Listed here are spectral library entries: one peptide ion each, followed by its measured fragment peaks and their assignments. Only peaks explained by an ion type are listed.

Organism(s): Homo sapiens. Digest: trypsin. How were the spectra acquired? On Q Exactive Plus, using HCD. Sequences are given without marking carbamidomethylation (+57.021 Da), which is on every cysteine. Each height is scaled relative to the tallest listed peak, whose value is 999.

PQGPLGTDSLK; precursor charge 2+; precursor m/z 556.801
"101.071","271" [immonium Q]
"129.102","793" [y1-H2O]
"130.086","910" [y1-NH3]
"147.112","917" [y1]
"198.123","754" [a2]
"226.118","999" [b2]
"260.196","299" [y2]
"266.113","814" [b3-NH3]
"268.165","263" [internal GPL]
"283.140","432" [b3]
"304.112","69" [internal TDS]
"325.188","69" [internal GPLG]
"347.229","535" [y3]
"361.135","206" [internal GTDS]
"462.254","248" [y4]
"484.240","194" [internal PLGTD]
"563.301","161" [y5]
"602.308","70" [y6-H2O]
"620.325","568" [y6]
"733.404","68" [y7]
"830.448","66" [y8]
"887.478","182" [y9]
Confidence: near certain, 99%